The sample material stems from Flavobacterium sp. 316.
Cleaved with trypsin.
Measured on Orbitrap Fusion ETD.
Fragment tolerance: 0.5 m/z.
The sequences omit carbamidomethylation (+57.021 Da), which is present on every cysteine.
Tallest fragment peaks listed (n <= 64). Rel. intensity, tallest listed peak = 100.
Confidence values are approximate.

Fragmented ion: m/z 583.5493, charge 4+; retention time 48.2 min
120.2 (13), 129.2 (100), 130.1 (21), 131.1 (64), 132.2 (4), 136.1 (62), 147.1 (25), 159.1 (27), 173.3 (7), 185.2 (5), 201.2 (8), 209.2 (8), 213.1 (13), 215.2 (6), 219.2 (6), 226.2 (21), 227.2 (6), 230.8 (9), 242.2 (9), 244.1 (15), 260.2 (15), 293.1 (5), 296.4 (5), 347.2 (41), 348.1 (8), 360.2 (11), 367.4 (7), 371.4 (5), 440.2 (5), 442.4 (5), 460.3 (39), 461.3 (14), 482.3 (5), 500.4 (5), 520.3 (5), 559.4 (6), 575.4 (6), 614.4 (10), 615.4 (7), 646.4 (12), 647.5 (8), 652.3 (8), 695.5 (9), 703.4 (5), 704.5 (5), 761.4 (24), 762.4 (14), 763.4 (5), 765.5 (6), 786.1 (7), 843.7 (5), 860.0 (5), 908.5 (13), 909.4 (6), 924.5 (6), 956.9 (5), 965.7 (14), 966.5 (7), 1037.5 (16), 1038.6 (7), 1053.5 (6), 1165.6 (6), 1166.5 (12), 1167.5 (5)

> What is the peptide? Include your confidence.
SADKPDFYEIKEFDSVISLK (secure)

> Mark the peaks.
147.1: y1 | 260.2: y2 | 347.2: y3 | 460.3: y4 | 230.8: y4++ | 559.4: y5 | 646.4: y6 | 761.4: y7 | 908.5: y8 | 1037.5: y9 | 1165.6: y10 | 704.5: y12++ | 965.7: y16++ | 159.1: b2 | 614.4: b6 | 924.5: b8 | 1053.5: b9 | 1166.5: b10 | 129.2: y1-H2O | 242.2: y2-H2O | 442.4: y4-H2O | 695.5: y12-H2O++ | 482.3: b5-NH3 | 703.4: b12-H2O++ | 131.1: a2 | 120.2: Imm-F | 136.1: Imm-Y | 461.3: y4 13C | 762.4: y7 13C | 909.4: y8 13C | 1038.6: y9 13C | 1167.5: b10 13C

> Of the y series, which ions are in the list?
y1, y2, y3, y4, y5, y6, y7, y8, y9, y10, y12 and y16.

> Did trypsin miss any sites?
Missed after K11; count 1.

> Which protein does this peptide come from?
Phosphoribosylformylglycinamidine synthase (purL, A0ABY0LTL3, Flavobacterium anhuiense), residues 226 to 245.